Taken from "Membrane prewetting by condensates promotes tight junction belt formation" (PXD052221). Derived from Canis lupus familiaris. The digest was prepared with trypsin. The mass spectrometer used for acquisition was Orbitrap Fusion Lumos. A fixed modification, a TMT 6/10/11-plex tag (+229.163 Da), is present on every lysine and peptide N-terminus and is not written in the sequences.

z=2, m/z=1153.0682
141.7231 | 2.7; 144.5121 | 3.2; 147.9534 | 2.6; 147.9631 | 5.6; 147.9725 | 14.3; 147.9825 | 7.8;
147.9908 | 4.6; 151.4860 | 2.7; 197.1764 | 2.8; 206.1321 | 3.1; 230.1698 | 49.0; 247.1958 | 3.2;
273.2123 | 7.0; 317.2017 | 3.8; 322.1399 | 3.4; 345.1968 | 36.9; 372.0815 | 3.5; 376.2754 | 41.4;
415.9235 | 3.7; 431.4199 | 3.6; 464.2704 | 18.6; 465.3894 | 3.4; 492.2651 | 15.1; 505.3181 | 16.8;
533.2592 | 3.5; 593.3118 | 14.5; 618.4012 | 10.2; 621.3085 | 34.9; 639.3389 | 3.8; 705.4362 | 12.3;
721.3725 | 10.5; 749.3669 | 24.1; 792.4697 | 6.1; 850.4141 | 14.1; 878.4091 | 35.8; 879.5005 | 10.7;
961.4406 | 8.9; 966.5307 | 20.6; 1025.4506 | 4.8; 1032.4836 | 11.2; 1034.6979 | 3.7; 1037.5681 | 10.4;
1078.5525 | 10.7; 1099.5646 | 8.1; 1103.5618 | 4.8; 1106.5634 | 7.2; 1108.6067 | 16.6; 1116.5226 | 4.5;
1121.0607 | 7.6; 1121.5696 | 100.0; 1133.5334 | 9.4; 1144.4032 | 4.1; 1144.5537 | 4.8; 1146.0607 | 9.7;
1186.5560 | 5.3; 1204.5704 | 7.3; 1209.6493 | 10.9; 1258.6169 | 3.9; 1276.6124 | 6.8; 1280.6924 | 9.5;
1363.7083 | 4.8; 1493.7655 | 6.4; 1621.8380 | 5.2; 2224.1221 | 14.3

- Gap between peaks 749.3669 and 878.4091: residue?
  Observed difference: 129.0422. Matching residue: glutamate (E). Residue mass: 129.0426.

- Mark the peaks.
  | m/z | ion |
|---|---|
| 376.2754 | y1 |
| 505.3181 | y2 |
| 618.4012 | y3 |
| 705.4362 | y4 |
| 792.4697 | y5 |
| 879.5005 | y6 |
| 966.5307 | y7 |
| 1037.5681 | y8 |
| 1108.6067 | y9 |
| 1209.6493 | y10 |
| 1280.6924 | y11 |
| 345.1968 | b1 |
| 492.2651 | b2 |
| 621.3085 | b3 |
| 749.3669 | b4 |
| 878.4091 | b5 |
| 1025.4506 | b6 |
| 961.4406 | b6-64 |
| 1032.4836 | b7-64 |
| 1133.5334 | b8-64 |
| 1204.5704 | b9-64 |
| 317.2017 | a1 |
| 464.2704 | a2 |
| 593.3118 | a3 |
| 721.3725 | a4 |
| 850.4141 | a5 |
| 1121.0607 | prec-64^2+ |
| 1144.5537 | prec-17^2+ |
| 230.1698 | whole tag |

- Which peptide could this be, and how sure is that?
  DFEQEM(ox)ATAASSSSLEK, probability 99%

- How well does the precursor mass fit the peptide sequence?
  The m/z should be 1153.0671 in theory, so the error is +0.9 ppm.

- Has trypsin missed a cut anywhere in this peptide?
  No, none.

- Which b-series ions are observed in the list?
  b1, b2, b3, b4, b5 and b6.